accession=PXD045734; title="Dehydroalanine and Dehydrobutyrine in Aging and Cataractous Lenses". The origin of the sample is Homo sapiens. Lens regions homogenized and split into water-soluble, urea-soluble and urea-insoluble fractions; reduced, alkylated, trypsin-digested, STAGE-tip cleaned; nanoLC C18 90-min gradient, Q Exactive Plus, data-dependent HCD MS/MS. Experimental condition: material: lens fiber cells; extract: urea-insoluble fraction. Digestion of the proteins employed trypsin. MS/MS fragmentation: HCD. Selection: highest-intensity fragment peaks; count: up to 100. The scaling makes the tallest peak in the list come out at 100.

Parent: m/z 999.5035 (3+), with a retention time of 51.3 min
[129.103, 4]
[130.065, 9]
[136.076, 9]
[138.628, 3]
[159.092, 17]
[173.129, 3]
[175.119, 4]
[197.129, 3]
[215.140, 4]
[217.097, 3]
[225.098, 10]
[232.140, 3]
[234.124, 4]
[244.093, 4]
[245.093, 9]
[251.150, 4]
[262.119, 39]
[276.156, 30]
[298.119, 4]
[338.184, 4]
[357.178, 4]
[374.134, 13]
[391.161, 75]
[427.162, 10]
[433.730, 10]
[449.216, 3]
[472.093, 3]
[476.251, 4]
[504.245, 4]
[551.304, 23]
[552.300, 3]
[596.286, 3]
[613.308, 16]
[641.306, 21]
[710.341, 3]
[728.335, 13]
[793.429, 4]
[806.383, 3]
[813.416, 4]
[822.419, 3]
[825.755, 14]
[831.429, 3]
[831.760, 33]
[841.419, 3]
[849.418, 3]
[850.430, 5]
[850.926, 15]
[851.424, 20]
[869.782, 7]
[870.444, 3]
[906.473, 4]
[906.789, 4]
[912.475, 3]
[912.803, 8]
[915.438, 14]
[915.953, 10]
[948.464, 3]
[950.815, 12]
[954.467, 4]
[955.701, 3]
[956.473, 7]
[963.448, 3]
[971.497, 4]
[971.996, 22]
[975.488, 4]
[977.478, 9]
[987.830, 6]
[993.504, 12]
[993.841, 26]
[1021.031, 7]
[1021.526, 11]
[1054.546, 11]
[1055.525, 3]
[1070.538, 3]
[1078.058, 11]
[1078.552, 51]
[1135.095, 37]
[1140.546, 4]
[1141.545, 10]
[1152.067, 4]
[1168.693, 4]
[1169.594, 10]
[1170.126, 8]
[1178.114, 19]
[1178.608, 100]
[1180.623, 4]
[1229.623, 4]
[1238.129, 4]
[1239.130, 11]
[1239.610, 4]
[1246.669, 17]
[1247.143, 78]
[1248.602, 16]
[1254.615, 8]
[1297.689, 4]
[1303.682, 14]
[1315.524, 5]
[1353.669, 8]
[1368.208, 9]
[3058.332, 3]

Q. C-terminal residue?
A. The residue is arginine (R).

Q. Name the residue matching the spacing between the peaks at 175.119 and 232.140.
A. Difference 57.021, in line with glycine (G) (residue mass 57.021).

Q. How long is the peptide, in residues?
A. It has 25 residues.

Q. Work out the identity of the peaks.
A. 1178.608 is y(20) 2+ | 1247.143 is y(21) 2+ | 391.161 is b(3) | 1078.552 is y(18) 2+ | 262.119 is b(2) | 1135.095 is y(19) 2+ | 276.156 is y(4) 2+ | 993.841 is precursor-NH3 3+ | 551.304 is y(4) | 971.996 is y(16) 2+ | 641.306 is b(5) | 851.424 is y(14) 2+ M+1 | 159.092 is imm(W) | 613.308 is a(5) | 850.926 is y(14) 2+ | 1303.682 is y(22) 2+ | 915.438 is y(15) 2+ | 728.335 is b(6) | 374.134 is b(3)-NH3 | 993.504 is precursor-H2O 3+ | 1021.526 is y(17) 2+ | 1054.546 is b(9) | 1141.545 is y(9)-NH3 | 433.730 is y(7) 2+ | 225.098 is int(HS) | 1169.594 is y(20)-H2O 2+ | 1368.208 is y(23) 2+ | 977.478 is y(8)-H2O | 136.076 is imm(Y) | 245.093 is b(2)-NH3 | 1254.615 is y(10)-NH3 | 1353.669 is b(12) | 251.150 is int(IH) | 1238.129 is y(21)-H2O 2+ | 175.119 is y(1) | 1140.546 is y(9)-H2O | 476.251 is a(4) | 234.124 is a(2) | 244.093 is int(NE) | 504.245 is b(4) | 338.184 is int(IHS) | 357.178 is int(NEI) | 813.416 is y(13)-H2O 2+ | 849.418 is y(7)-NH3 | 232.140 is y(2) | 822.419 is y(13) 2+ | 841.419 is b(7)

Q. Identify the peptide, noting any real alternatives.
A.
1) FNEIHSLNVLEGSWVLYELSN[+0.9840]YRGR (secure, 99%)

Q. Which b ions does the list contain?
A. b2, b3, b4, b5, b6, b7, b9 and b12.

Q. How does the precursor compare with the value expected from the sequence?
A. Expected m/z 999.5015; deviation +2.0 ppm.